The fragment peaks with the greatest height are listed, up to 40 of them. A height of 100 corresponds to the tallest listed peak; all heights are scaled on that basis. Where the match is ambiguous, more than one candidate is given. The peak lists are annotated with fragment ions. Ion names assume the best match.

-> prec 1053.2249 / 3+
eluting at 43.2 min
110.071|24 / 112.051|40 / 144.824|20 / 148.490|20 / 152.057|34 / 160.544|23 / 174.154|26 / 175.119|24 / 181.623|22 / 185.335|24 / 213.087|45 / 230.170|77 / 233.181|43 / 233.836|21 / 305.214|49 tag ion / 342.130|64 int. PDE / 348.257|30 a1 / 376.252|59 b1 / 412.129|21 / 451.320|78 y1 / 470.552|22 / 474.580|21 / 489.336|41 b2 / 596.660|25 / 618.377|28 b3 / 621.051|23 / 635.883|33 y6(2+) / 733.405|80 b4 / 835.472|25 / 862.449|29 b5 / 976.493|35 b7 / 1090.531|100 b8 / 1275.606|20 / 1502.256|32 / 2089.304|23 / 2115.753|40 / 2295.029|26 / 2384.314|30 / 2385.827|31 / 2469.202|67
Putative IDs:
1. (+304.21)-AIEDEGGNPDEIEITSEGNK(+304.21)K(+304.21) (confidence 0.90)
Mods: a TMTpro tag on the N-terminus, a TMTpro tag on K20 and a TMTpro tag on K21
Chemical formula: C116[13C]21H224N28[15N]6O49
Calculated mass: 3156.6608 Da
Mass error: -2.5 ppm
Backbone bonds with an ion: 9 of 20
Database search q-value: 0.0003
Protein's organism: Homo sapiens

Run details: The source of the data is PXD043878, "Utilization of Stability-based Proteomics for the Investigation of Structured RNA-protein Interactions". The material is from Homo sapiens. Sample conditions: strain: LNCaP; material: nuclear lysate. Proteolysis: trypsin. Mass spectrometer Orbitrap Exploris 480, fragmentation HCD.